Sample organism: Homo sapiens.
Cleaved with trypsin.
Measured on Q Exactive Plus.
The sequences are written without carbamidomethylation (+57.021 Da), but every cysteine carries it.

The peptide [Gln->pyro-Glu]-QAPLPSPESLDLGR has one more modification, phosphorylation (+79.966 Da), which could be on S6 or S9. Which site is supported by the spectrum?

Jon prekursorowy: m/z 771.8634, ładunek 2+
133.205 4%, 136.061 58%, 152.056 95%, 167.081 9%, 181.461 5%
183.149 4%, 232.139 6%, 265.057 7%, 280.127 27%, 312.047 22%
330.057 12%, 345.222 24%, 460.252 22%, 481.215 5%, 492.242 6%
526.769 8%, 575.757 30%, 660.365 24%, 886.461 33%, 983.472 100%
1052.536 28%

There is a fit between y6 at 660.365 and y8 at 886.461 and S6, and none between y6 at 660.365 and y8 at 886.461 and S9. The residue carrying it is S6: [Gln->pyro-Glu]-QAPLPS[Phospho]PESLDLGR.

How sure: 0.99
Fragment annotation:
| m/z | ion |
|---|---|
| 232.139 | y2 |
| 280.127 | b3 |
| 345.222 | y3 |
| 460.252 | y4 |
| 526.769 | y10-H3PO4 2+ |
| 575.757 | y10 2+ |
| 660.365 | y6 |
| 886.461 | y8 |
| 1052.536 | y10-H3PO4 |